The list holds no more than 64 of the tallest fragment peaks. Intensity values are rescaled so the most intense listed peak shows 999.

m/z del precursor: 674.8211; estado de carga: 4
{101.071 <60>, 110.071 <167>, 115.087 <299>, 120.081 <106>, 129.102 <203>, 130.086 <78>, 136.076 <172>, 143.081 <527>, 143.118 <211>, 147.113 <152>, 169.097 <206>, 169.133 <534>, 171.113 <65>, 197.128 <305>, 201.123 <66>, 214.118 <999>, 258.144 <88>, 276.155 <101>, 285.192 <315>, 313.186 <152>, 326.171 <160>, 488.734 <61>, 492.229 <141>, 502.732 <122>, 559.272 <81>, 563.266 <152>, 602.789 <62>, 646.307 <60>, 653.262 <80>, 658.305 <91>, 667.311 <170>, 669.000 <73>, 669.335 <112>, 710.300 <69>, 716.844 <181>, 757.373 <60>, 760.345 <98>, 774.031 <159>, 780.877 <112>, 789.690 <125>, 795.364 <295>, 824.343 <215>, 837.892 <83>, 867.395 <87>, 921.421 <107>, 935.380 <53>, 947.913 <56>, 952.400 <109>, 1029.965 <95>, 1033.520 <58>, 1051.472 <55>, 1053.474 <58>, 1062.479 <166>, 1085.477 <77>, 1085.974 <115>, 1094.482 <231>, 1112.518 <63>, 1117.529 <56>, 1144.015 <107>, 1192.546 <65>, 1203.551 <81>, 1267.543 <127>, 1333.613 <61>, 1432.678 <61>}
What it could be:
- AAAVPVEFQEHHLSEVQNM(+15.99)ASEEK, high
PTMs: oxidation on M19
Calculated monoisotopic mass: 2695.2548 Da
Error: +0.2 ppm
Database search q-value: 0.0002
Measured neutral mass: 2695.255 Da
Marked peaks:
- 101.07: Imm-Q
- 110.07: Imm-H
- 115.09: a2
- 120.08: Imm-F
- 129.10: y1-H2O
- 130.09: y1-NH3
- 143.08: b2
- 143.12: internal-AV-CO
- 147.11: y1
- 169.13: internal-VP-CO
- 171.11: internal-AV
- 197.13: internal-VP
- 201.12: internal-LS
- 214.12: b3
- 258.14: y2-H2O
- 276.16: y2
- 285.19: a4
- 313.19: b4
- 326.17: internal-PVE
- 492.23: y4
- 563.27: y5
- 646.31: y6-CH4SO
- 710.30: y6
- 760.35: y7-CH4SO
- 795.36: y20^3
- 824.34: y7
- 935.38: y8-NH3
- 947.91: y16-NH3^2
- 952.40: y8
- 1029.97: y17^2
- 1051.47: y9
- 1062.48: y18-CH4SO^2
- 1085.48: y18-H2O^2
- 1085.97: y18-NH3^2
- 1094.48: y18^2
- 1144.02: y19^2
- 1192.55: y20^2
- 1203.55: y11-CH4SO
- 1267.54: y11

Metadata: The sample was sourced from Homo sapiens. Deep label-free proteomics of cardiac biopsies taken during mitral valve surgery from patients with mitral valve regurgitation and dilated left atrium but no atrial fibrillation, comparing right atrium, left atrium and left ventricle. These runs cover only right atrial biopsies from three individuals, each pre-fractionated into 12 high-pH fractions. Recorded for this sample: material: right atrium biopsy; clinical group: mitral valve regurgitation; fraction: 5. Digested with trypsin. The spectra come from Q Exactive, and fragmentation was by HCD.